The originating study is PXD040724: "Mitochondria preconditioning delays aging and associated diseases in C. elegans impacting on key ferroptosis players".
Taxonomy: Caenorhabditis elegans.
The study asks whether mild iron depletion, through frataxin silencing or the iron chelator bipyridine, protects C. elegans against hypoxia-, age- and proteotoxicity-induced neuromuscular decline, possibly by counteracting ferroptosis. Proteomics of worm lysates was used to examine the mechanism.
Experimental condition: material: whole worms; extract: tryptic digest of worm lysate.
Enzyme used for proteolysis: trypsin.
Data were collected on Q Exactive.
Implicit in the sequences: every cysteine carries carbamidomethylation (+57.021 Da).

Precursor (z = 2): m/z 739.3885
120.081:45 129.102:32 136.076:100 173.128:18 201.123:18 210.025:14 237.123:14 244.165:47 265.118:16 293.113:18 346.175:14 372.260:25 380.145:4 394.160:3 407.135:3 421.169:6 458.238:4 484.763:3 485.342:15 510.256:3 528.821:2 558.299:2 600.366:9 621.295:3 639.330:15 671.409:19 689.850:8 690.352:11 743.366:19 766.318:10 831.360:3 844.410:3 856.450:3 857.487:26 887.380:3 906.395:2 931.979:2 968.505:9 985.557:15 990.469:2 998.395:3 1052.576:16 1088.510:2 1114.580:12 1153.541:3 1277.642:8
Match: VTYEQWADIKPK
Assignment confidence: confident
PTMs: none | Calculated mass: 1476.7613 Da | Matched intensity: 76% | Backbone bonds with an ion: 10 of 11 | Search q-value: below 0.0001 | Protein: Glutathione S-transferase P (gst-1, P10299) | Position in protein: 33-44 | Order not fixed by the main ion series: P11-K12
Labelled peaks:
m/z 129.10: y1-H2O
m/z 136.08: immonium Y
m/z 173.13: a2
m/z 201.12: b2
m/z 237.12: internal-TY-CO
m/z 244.17: y2
m/z 265.12: internal-TY
m/z 293.11: internal-YE
m/z 346.18: b3-H2O
m/z 372.26: y3
m/z 394.16: internal-TYE
m/z 421.17: internal-YEQ
m/z 484.76: y8-NH3 2+
m/z 485.34: y4
m/z 600.37: y5
m/z 621.30: b5
m/z 639.33: y10 2+
m/z 671.41: y6
m/z 689.85: y11 2+
m/z 690.35: y11 2+ 13C
m/z 857.49: y7
m/z 968.51: y8-NH3
m/z 985.56: y8
m/z 1088.51: b9-H2O
m/z 1114.58: y9
m/z 1277.64: y10